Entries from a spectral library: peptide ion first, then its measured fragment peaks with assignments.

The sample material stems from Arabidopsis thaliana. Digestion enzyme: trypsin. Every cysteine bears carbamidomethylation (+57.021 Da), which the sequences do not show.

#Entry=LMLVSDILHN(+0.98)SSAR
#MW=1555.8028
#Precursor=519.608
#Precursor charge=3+
|Product m/z|Int.|assignment|
|:-:|:-:|:-:|
|656.846|1000|y12(2+)|
|299.061|985||
|550.769|843|y10(2+)|
|217.136|815|a2|
|600.304|716|y11(2+)|
|482.264|603||
|245.131|545|b2|
|169.133|537||
|672.304|492|y6|
|554.306|419||
|629.350|402||
|535.247|383|y5|
|415.036|303||
|785.389|265|y7|
|606.289|261||
|167.055|238||
|1100.529|230|y10|
|722.368|228|y13(2+)|
|185.164|215|int(LV-CO)|
|420.223|205|y4|
|839.489|176||
|359.027|174||
|336.657|166|y6(2+)|
|269.124|162||
|415.219|139|int(LVSD)|
|393.199|130|y7(2+)|
|213.159|129|int(LV)|
|338.171|129||
|449.741|119|y8(2+)|
|175.118|116|y1|
|344.976|115||
|358.216|107|b3|
|195.149|104||
|239.095|98||
|1101.546|94||
|316.151|94|int(SDI)|
|898.471|91|y8|
|429.233|91|int(SDIL)|
|507.251|83|y9(2+)|
|863.465|82||
|477.271|80||
|674.358|74||
|302.134|70|int(VSD)|
|476.584|67||
|223.144|66||
|246.132|64||
|893.475|64||
|528.301|64||
|753.371|62||
|742.430|61||
|500.301|58||
|668.357|56||
|611.821|56||
|183.149|56||
|591.300|53|y11-H2O(2+)|
|541.765|53|y10-H2O(2+)|
|169.118|53||
|360.026|52||
|501.247|52||
|1013.500|51|y9|
|647.843|51|y12-H2O(2+)|
|778.444|49||
|147.113|49||
|243.110|49||
$$$$
Confidence: high